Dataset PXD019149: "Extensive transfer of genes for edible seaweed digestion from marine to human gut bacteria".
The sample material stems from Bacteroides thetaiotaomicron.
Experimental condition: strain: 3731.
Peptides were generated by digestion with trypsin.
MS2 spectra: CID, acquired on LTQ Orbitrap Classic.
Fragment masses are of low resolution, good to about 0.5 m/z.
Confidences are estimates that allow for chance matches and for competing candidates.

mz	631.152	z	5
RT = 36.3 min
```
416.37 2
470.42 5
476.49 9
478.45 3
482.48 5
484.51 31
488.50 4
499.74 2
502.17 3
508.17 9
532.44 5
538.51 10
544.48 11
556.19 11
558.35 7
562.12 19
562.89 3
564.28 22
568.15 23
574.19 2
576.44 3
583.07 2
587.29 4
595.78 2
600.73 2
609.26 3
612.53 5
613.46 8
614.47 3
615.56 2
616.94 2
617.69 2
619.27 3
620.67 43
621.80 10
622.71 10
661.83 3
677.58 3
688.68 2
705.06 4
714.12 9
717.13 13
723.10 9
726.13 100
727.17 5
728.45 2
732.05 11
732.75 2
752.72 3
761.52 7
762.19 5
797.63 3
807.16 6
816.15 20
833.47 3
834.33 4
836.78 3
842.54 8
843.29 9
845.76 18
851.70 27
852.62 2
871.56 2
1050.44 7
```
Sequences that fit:
1. TAPKPAVVRPM[Oxidation]PNSPAAPTTPVVKPAAPSTGK | fairly high
Share of listed intensity explained: 45%
Cleavages seen: 4 of 31
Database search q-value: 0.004
Protein: Biotin/lipoyl-binding protein (PO127_24685, A0AAP3SLP3)
Protein's organism: Bacteroides thetaiotaomicron
Precursor neutral mass: 3150.724 Da
Residues the ladder does not order: T1-S14, P15-A16, P18-K24, P25-K32
Fragment matches:
| m/z | ion |
|---|---|
| 508.17 | y16+++ |
| 544.48 | b16+++ |
| 564.28 | y18+++ |
| 568.15 | b17+++ |
| 613.46 | y7-H2O |
| 614.47 | y7-H2O 13C |
| 726.13 | y15++ |
| 728.45 | y8 |
| 732.05 | b14++ |
| 761.52 | y16++ |
| 816.15 | b16++ |
| 845.76 | y18++ |
| 851.70 | b17++ |